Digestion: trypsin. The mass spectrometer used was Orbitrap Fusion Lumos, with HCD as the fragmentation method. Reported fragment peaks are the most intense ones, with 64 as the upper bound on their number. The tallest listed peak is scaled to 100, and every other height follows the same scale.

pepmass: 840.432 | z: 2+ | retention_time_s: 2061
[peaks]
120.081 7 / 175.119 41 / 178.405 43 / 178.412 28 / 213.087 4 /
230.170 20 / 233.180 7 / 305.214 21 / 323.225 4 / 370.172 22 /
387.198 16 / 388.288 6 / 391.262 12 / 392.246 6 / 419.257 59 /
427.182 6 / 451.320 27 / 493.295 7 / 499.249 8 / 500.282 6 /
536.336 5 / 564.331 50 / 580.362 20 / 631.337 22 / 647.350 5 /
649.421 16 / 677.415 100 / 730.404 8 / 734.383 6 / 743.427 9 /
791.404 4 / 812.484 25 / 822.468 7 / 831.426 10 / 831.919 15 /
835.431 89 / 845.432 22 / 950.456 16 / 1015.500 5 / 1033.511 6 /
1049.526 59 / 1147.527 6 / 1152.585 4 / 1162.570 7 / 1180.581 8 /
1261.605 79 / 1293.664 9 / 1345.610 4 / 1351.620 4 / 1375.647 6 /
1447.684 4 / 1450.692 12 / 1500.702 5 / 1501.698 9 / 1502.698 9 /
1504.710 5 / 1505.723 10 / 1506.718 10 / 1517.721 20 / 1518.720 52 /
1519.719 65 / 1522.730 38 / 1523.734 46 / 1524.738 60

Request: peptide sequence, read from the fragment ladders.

Charge 2+ and m/z 840.432 put the neutral mass of the precursor at 1678.849 Da.

In the y series, reading runs from the C-terminus and begins at water plus a proton (19.018):
y1 175.119: +156.101 = R
y3 387.198: +212.079 = a gap (could be D + P, in either order)
y4 500.282: +113.084 = L/I
y5 647.350: +147.068 = F
y6 734.383: +87.033 = S
y7 835.431: +101.048 = T
y8 950.456: +115.025 = D
y9 1049.526: +99.070 = V
y11 1261.605: +212.079 = a gap (could be D + P, in either order)
Remainder from the last y ion to MH+: 418.25 = N with the terminal +304.21

b ladder as read from the N-terminus, with a proton (1.007) as the base:
b1 419.257: +418.250 = N with the terminal +304.21
b3 631.337: +212.080 = a gap (could be D + P, in either order)
b4 730.404: +99.067 = V
b5 845.432: +115.028 = D
b7 1033.511: +188.079 = a gap (could be G + M, or S + T, in either order)
b8 1180.581: +147.070 = F
b9 1293.664: +113.083 = L/I
How far from the last b ion to MH+ minus water? 368.18 = an open gap

Sequence with mass gaps: (tmtpro)-N[212.080 Da]VDTSFL[212.079 Da]R. L = Leu or Ile.

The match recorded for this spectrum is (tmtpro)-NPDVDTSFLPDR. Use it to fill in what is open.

PD accounts for the 212.080 gap (calc. 212.080).
PD accounts for the 212.079 gap (calc. 212.080).
The peptide's calculated mass is 1678.849 Da.

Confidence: secure
Annotation:
175.119 → y1
387.198 → y3
500.282 → y4
647.350 → y5
734.383 → y6
835.431 → y7
950.456 → y8
1049.526 → y9
1261.605 → y11
419.257 → b1
631.337 → b3
730.404 → b4
845.432 → b5
1033.511 → b7
1180.581 → b8
1293.664 → b9
370.172 → y3-NH3
1147.527 → y10-NH3
1015.500 → b7-H2O
1162.570 → b8-H2O
391.262 → a1
1152.585 → a8
831.426 → p-H2O++
831.919 → p-NH3++
213.087 → int(PD)
427.182 → int(PDVD)
120.081 → imm(F)
305.214 → cleaved tag